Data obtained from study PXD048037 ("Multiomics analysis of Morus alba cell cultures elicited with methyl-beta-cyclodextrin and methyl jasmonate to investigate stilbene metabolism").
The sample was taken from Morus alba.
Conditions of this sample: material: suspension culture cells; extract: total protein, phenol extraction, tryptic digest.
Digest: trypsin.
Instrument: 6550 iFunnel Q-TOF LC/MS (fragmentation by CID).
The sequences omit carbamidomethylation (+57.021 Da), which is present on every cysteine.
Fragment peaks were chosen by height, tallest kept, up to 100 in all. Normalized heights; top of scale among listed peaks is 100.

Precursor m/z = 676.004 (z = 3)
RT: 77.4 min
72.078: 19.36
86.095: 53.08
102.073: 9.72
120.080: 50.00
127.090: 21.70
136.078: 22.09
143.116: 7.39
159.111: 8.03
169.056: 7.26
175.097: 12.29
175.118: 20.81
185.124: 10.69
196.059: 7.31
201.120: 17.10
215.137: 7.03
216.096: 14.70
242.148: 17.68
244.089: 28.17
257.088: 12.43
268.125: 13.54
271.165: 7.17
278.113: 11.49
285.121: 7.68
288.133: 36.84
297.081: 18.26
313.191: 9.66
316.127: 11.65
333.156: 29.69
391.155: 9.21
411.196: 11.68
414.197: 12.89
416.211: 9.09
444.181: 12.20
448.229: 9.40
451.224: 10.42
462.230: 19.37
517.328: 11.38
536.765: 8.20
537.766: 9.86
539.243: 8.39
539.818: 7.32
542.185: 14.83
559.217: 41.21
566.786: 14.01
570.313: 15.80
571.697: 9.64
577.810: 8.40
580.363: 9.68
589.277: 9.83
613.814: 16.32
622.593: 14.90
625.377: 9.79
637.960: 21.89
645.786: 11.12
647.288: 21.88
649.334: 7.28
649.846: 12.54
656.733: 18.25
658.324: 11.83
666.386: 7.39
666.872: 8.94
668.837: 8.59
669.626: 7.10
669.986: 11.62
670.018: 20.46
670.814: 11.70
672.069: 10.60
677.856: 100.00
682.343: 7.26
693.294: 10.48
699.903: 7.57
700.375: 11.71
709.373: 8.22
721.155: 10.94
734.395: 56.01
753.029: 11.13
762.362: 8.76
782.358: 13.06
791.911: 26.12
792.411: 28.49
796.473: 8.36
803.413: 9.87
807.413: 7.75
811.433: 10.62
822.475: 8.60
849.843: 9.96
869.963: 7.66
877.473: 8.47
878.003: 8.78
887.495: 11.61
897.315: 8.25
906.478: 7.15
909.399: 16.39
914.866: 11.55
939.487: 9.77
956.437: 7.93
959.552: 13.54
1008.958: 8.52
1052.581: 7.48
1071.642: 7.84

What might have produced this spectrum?
1) [-17.0265]-QGFQDLGASSLQSAHDLLR - confident, 99%

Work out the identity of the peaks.
immonium L/I 86.095
immonium F 120.080
y1 175.118
int(GAS) 216.096
int(LGA) 242.148
a3 288.133
b3 316.127
int(GFQ) 333.156
int(QDLG) 414.197
int(SSLQ) 416.211
b4 444.181
b5-NH3 542.185
b5 559.217
y10 2+ 570.313
y12 2+ 649.334
y13 2+ 677.856
y14 2+ 734.395
b8-H2O 782.358
y15 2+ 791.911
y15 2+ iso1 792.411
y7 811.433
y8 939.487
y9 1052.581

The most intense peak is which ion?
The peak at m/z 677.856 is the ion y13 2+, which here means the last 13 residues (GASSLQSAHDLLR), charge 2+.

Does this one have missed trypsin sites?
Zero missed sites.

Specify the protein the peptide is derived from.
Inosine-5'-monophosphate dehydrogenase (L484_019247, W9RD41, Morus notabilis), residues 452 to 470.